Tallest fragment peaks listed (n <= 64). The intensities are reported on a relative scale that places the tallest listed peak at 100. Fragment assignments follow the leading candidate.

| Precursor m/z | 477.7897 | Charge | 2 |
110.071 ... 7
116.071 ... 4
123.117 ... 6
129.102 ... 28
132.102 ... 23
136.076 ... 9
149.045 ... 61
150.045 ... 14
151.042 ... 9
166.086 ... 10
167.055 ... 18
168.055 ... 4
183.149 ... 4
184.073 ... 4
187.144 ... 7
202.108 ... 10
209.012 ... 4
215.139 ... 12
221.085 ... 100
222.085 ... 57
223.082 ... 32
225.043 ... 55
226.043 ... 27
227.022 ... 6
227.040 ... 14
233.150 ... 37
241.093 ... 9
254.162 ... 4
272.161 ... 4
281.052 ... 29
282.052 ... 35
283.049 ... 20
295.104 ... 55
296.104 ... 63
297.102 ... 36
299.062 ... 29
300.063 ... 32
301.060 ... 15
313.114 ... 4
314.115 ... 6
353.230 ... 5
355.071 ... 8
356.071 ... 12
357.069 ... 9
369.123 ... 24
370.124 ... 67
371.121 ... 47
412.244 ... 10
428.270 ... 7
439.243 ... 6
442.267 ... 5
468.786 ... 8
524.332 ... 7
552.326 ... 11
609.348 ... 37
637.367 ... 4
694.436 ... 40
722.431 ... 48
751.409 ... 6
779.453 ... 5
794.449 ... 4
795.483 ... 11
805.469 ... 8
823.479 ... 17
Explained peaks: 132.10 y_1 | 215.14 y_2-H2O | 233.15 y_2 | 254.16 b_2 | 412.24 b_8 2+ | 439.24 b_4 | 468.79 parent-H2O 2+ | 524.33 a_5 | 552.33 b_5 | 609.35 b_6 | 694.44 a_7 | 722.43 b_7 | 795.48 a_8 | 805.47 b_8-H2O | 823.48 b_8
Top hit: RPNAIGLTL
Confidence: good, 95%
Modifications: none
Bond coverage: 6 of 8
Protein match: tRNA (adenine(37)-N6)-methyltransferase (TRMO, Q9BU70)
Species: Homo sapiens
Residues whose order the peaks leave open: R1-P2, N3-A4

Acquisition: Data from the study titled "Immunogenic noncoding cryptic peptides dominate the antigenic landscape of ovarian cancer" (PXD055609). Source species: Homo sapiens. Recorded for this sample: clinical group: metastatic ovarian cancer; extract: HLA class I immunopeptidome. Protease digestion: not performed. Acquired on Orbitrap Eclipse with HCD.